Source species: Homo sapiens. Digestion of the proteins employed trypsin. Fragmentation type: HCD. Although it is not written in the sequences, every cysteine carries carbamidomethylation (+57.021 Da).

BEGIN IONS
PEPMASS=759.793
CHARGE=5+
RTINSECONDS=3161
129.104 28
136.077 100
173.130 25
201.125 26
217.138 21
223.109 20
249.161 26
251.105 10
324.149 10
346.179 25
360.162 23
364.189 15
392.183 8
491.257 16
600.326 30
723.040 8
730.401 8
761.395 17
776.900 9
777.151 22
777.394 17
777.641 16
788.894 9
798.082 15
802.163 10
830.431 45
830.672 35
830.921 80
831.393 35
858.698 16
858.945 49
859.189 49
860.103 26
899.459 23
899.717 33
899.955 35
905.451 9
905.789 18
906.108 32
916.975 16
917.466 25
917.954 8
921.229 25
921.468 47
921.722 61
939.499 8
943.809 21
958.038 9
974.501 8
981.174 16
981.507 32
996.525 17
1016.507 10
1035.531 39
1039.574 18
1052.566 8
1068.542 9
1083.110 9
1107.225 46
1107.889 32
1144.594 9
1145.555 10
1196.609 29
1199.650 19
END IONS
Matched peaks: 974.501 [y10], 1199.650 [y12 +PK], 600.326 [y12 2+], 730.401 [y14 2+ +LF], 917.466 [y18 2+], 981.507 [y19 2+ +K], 905.451 [y25 3+], 201.125 [b2 +LS], 364.189 [b3 +Y], 916.975 [b15 2+], 129.104 [y1-H2O], 346.179 [b3-H2O], 173.130 [a2], 392.183 [internal-YLD], 491.257 [internal-YLDV], 136.077 [imm. Y], 905.789 [y25 3+ isotope]
Peptide: LSYLDVYLIHWPQGFKSGDDLFPKDDKGNAIGGK via the M+1 peak (prob. 40%) / LSYLDVYLIHWPQ(+0.98)GFKSGDDLFPKDDKGNAIGGK (prob. 20%)
Deamidation and a 13C precursor both add about 1 Da.
Measured neutral mass: 3793.929 Da (M+1 peak)